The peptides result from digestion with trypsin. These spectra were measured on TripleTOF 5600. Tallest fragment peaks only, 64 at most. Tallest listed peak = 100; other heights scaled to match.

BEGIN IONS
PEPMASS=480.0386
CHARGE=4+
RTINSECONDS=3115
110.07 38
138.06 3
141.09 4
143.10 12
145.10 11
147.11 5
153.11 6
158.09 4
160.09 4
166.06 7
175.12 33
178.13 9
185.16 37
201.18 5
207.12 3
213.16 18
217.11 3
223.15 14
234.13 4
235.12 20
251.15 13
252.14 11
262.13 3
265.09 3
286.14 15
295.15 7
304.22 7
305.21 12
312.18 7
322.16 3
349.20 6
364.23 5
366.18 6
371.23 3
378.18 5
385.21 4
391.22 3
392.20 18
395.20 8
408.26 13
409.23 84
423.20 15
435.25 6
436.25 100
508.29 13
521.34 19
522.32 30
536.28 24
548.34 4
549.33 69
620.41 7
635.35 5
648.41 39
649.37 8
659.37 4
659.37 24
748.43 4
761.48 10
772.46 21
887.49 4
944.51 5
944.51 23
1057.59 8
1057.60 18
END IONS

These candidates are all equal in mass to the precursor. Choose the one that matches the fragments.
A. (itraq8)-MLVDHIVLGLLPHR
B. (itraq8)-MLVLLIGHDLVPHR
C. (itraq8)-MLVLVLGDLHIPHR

(itraq8)-MLVLVLGDLHIPHR, labeled C.

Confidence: very strong, 99%
Ion assignments: 436.25 (b1), 409.23 (y3), 549.33 (b2), 648.41 (b3), 110.07 (H immonium), 185.16 (int(LV-CO)), 175.12 (y1), 522.32 (y4), 659.37 (y5), 772.46 (y6), 235.12 (int(PH)), 521.34 (a2), 392.20 (y3-NH3), 213.16 (int(LV)), 286.14 (int(LGD)), 423.20 (int(GDLH)), 223.15 (int(LH-CO)), 251.15 (int(LH)), 408.26 (a1), 761.48 (b4), 1057.59 (y9), 312.18 (y2), 295.15 (y2-NH3), 620.41 (a3), 366.18 (int(DLH)), 944.51 (y8), 364.23 (int(LHI)), 158.09 (y1-NH3), 887.49 (y7), 385.21 (int(VLGD)), 371.23 (y13++++), 207.12 (int(PH-CO)), 391.22 (y3-H2O)